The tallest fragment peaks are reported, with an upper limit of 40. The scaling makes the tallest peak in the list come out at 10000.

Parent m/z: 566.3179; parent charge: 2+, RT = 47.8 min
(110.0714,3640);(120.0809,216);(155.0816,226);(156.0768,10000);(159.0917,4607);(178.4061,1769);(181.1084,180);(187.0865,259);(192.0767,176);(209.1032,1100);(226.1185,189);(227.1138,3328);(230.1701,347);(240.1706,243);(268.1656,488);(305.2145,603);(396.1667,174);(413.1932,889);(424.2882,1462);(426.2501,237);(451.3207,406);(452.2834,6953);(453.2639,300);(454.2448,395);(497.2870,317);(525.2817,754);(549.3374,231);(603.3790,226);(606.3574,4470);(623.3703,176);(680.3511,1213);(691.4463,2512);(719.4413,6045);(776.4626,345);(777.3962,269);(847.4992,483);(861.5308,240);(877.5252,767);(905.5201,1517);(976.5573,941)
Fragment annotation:
156.0768 y1
227.1138 y2
413.1932 y3
680.3511 y6
452.2834 b1
549.3374 b2
606.3574 b3
719.4413 b4
905.5201 b5
976.5573 b6
209.1032 y2-H2O
424.2882 a1
691.4463 a4
877.5252 a5
155.0816 internal PG
268.1656 internal PGI
454.2448 internal PGIW
525.2817 internal PGIWA
110.0714 Imm-H
120.0809 Imm-F
159.0917 Imm-W
305.2145 whole tag
Call: (tmtpro)-FPGIWAH
Confidence: 99%
Chemical formula: C50[13C]7H79N11[15N]2O11
Precursor mass error: +1.3 ppm
Share of listed intensity explained: 89%
Bonds covered: 6 of 6
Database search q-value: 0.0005
Taxon: Homo sapiens
Observed mass: 1130.621 Da
Cleavage: one end was not made by the enzyme
Order taken from the database: none

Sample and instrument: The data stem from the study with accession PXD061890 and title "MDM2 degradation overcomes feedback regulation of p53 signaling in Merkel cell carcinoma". In terms of species, the sample is from Homo sapiens. For digestion, trypsin was used. Instrument used: Orbitrap Fusion Lumos. Fragmentation used: HCD.